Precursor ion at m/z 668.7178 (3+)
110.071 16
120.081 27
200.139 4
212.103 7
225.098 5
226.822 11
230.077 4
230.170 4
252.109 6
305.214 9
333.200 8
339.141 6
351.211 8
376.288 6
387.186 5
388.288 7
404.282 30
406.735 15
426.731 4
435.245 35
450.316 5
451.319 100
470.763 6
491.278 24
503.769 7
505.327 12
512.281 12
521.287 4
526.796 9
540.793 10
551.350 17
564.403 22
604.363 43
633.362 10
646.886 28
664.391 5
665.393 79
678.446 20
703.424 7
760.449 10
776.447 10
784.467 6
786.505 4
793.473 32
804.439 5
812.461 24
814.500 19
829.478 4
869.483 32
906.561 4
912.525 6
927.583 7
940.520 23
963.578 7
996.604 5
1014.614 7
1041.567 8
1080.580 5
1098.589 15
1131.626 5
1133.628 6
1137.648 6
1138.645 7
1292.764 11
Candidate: (+304.21)-VFNFGATGIDNIK(+304.21)
Estimated probability: 99%
Monoisotopic mass: 2003.1337 Da
Precursor error: -1.1 ppm
Matched intensity: 55%
Bond coverage: 12 of 12
Protein: Putative UDP-N-acetylglucosamine-2-epimerase NeuC (neuC, Q6MMF3)
Protein positions: 171-183
Species: Bdellovibrio bacteriovorus
Neutral mass: 2003.132 Da
Fragment matches: {"y1": 451.319, "y2": 564.403, "y3": 678.446, "y4": 793.473, "y5": 906.561, "y6": 963.578, "b1": 404.282, "b2": 551.350, "b3": 665.393, "b4": 812.461, "b5": 869.483, "b6": 940.520, "b7": 1041.567, "b8": 1098.589, "y4-NH3": 776.447, "b8-H2O": 1080.580, "a1": 376.288, "a4": 784.467, "a6": 912.525, "DN internal": 230.077, "TGID internal": 387.186, "imm(F)": 120.081, "tag ion": 305.214}
Apparently also in the isolation window: (+304.21)-ADLPLLSHNLPADFAALRK(+304.21), 4+, precursor 668.40. Ions: b2 491.278, b3 604.363, b5 814.500, b6 927.583, b7 1014.614, y9 1292.764

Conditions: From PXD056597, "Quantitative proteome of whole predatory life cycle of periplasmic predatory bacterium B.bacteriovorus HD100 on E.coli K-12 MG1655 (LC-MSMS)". Origin (species): Bdellovibrio bacteriovorus HD100. Proteolytic enzyme: trypsin. MS/MS acquired on Orbitrap Fusion Lumos.